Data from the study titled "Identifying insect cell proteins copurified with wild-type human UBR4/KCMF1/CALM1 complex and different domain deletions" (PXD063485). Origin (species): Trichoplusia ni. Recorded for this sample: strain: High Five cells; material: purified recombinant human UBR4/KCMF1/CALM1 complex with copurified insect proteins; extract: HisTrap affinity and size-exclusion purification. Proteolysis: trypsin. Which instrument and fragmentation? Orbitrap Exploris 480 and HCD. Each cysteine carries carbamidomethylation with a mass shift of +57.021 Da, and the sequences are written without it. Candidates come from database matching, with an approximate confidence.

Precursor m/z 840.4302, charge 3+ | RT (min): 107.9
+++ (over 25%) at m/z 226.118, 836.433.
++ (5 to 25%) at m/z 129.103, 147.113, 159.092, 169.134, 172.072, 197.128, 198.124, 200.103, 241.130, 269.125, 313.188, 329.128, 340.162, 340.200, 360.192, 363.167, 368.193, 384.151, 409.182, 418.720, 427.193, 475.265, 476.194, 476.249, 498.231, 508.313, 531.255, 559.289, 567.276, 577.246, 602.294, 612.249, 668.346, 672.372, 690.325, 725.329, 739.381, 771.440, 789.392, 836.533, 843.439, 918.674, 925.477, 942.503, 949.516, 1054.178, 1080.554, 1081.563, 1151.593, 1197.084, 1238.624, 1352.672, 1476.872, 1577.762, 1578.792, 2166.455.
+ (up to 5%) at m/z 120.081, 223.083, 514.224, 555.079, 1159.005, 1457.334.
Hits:
- GNPVYAQLVPQNSAMLPACFTLK	99%
Molecular formula: C113H179N29O32S2
Calculated monoisotopic mass: 2518.2712 Da
Precursor error: -1.0 ppm
Cleavages seen: 17 of 22
Protein match: Mediator of RNA polymerase II transcription subunit 1 (LOC113498586, A0A7E5W2F2)
Position in protein: 321-343
Protein's organism: Trichoplusia ni
Order not shown by the fragments: G1-N2, Q7-L8, P10-Q11, F20-L22
Ions assigned: 120.081 (immonium F) | 129.103 (y1-18) | 147.113 (y1) | 169.134 (int(PV-28)) | 172.072 (b2) | 197.128 (int(PV)) | 198.124 (int(PQ-28)) | 200.103 (int(AQ)) | 226.118 (int(PQ)) | 241.130 (a3) | 269.125 (b3) | 313.188 (int(AQL)) | 329.128 (int(PAC)) | 340.162 (int(PQN)) | 340.200 (a4) | 360.192 (int(PVY)) | 363.167 (int(YAQ)) | 368.193 (b4) | 418.720 (y7^2+) | 427.193 (int(PQNS)) | 475.265 (y8^2+) | 476.194 (int(PACF)) | 476.249 (int(YAQL)) | 498.231 (int(PQNSA)) | 508.313 (y4) | 514.224 (b5-17) | 531.255 (b5) | 559.289 (int(PVYAQ)) | 577.246 (int(PACFT)) | 602.294 (b6) | 668.346 (y5) | 672.372 (int(PVYAQL)) | 690.325 (int(PACFTL)) | 739.381 (y6) | 789.392 (y14^2+) | 836.433 (y7) | 843.439 (b8) | 925.477 (b9-17) | 942.503 (b9) | 949.516 (y8) | 1080.554 (y9) | 1081.563 (y9 iso1) | 1151.593 (y10) | 1238.624 (y11) | 1352.672 (y12)